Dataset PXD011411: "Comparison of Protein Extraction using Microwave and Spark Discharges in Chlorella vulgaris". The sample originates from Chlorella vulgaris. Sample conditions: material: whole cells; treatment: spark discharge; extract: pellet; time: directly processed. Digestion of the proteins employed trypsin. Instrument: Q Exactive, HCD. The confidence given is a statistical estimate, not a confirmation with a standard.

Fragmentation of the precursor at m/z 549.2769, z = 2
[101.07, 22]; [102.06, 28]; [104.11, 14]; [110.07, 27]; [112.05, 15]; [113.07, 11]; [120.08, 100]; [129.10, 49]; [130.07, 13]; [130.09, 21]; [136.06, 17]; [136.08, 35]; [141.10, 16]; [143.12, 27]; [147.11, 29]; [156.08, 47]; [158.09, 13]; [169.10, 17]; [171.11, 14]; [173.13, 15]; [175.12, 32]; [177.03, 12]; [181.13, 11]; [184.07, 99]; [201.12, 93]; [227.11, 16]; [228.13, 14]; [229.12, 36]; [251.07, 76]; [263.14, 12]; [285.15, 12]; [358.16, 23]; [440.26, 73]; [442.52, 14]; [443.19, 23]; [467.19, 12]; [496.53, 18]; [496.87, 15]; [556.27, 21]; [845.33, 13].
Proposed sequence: DLEALITDAH (prob. 99%)
Modified residues: none; Explained intensity: 27%; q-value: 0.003; Protein match: BAR domain-containing protein (D9Q98_004132, A0A9D4TRA4); Protein positions: 209-218; Species: Chlorella vulgaris; Neutral mass: 1096.539 Da; Termini: one end was not made by the enzyme; Stretches of unproven order: D1-L2, A4-L5, T7-D8
What each peak is:
102.06 Imm-E
110.07 Imm-H
156.08 y1
201.12 a2
227.11 y2
229.12 b2
358.16 b3
443.19 y4
556.27 y5